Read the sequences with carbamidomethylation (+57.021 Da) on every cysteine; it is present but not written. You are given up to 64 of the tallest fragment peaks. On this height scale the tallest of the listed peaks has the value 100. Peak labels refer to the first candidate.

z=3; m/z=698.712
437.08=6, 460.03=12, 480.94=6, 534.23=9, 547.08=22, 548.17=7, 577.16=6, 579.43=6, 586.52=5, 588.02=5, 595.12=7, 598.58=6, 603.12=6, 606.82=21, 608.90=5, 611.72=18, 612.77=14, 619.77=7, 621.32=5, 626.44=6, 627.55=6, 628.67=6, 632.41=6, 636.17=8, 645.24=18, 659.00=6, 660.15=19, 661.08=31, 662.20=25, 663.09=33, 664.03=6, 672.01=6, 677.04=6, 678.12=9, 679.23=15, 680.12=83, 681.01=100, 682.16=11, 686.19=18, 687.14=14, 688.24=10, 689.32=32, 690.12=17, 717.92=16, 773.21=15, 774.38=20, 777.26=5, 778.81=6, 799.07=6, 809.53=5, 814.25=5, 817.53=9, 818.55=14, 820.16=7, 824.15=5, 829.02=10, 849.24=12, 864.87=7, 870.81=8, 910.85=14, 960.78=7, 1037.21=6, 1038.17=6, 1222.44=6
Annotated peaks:
460.03 y4
547.08 y5 +S
660.15 y6 +I
773.21 y7 +L
849.24 y15²⁺
689.32 b7
1222.44 b12
611.72 b12²⁺
661.08 b13²⁺ +V
717.92 b14²⁺ +L
774.38 b15²⁺ +I
910.85 b18²⁺ +SDA
548.17 y5+i
Likeliest peptide: AGVAVYKPASYDVLISDAVR (confidence 99%)
Mods: none | Chemical formula: C95H152N24O29 | Monoisotopic mass: 2093.1157 Da | Backbone bonds with an ion: 8 of 19 | Precursor neutral mass: 2093.114 Da

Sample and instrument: The specimen is from Ceratopteris richardii. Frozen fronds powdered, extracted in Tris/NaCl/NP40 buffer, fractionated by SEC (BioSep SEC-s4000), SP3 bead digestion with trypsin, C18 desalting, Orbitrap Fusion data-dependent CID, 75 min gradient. Conditions of this sample: run type: fraction series; material: frond extract; extract: native extract, size exclusion chromatography. Cleaved with trypsin. Mass spectrometer: Orbitrap Fusion. The fragment scans are low resolution (about ±0.5 m/z).